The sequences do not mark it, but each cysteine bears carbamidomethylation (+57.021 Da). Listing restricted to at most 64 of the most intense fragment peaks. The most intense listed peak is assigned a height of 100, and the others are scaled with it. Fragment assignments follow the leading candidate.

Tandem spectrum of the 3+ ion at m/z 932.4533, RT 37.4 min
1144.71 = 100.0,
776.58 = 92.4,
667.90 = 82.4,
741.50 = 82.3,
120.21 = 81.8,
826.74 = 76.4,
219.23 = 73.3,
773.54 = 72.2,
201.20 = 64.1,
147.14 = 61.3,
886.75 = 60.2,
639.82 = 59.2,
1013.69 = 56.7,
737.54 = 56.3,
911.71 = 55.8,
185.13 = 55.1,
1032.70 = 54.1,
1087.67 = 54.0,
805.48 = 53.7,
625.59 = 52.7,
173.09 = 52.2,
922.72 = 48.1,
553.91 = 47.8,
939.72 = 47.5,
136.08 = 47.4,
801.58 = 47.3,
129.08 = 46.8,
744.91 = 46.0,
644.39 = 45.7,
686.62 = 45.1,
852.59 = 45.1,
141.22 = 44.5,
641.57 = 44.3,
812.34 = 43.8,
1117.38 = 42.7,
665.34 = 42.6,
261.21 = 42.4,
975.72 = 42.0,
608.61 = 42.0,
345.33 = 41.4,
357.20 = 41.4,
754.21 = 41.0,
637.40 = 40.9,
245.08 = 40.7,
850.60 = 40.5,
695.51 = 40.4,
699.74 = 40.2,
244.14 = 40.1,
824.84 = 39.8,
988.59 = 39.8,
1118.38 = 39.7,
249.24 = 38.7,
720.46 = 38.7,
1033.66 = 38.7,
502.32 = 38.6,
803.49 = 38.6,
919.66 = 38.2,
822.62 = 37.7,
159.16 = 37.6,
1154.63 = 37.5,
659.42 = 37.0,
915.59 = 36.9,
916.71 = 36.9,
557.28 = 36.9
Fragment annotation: 502.32 y5 | 686.62 y7 | 773.54 y8 | 886.75 y9 | 1087.67 y11 | 1144.71 y12 | 201.20 b2 | 667.90 b12^2+ | 741.50 b13^2+ | 826.74 b15^2+ | 637.40 b6 or b18^3+
Match: SIISVHCHDDLGM[Oxidation]AVGNSISAIQAGAR [fairly high, 90%]
Molecular formula: C115H191N37O40S2 | Monoisotopic mass: 2794.3490 Da | Bond coverage: 9 of 26 | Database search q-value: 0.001 | Protein match: 2-isopropylmalate synthase (leuA, Q9ZEY8) | Location: 197-223 | Precursor neutral mass: 2794.338 Da | Residues the ladder does not order: S1-I2, I3-G12, A14-V15, N17-S18, A21-I22, Q23-R27

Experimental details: The sample under study is from Buchnera aphidicola str. APS (Acyrthosiphon pisum). Buchnera cells isolated from pea aphids, lysed (lysozyme, EDTA, Triton, DNase), pH 10, 5000g spins, 30,000g pellet in TET buffer; SDS-PAGE bands excised; C18 nanoLC-MS/MS on Orbitrap Fusion, HCD; SEQUEST/Proteome Discoverer. Sample details: strain: APS (symbiont of Acyrthosiphon pisum); material: Buchnera cells isolated from pea aphids; host: Acyrthosiphon pisum line LSR1, 4th instar. Proteins were subjected to digestion with trypsin. Acquisition instrument: Orbitrap Fusion. The fragment scans are low resolution (about ±0.5 m/z).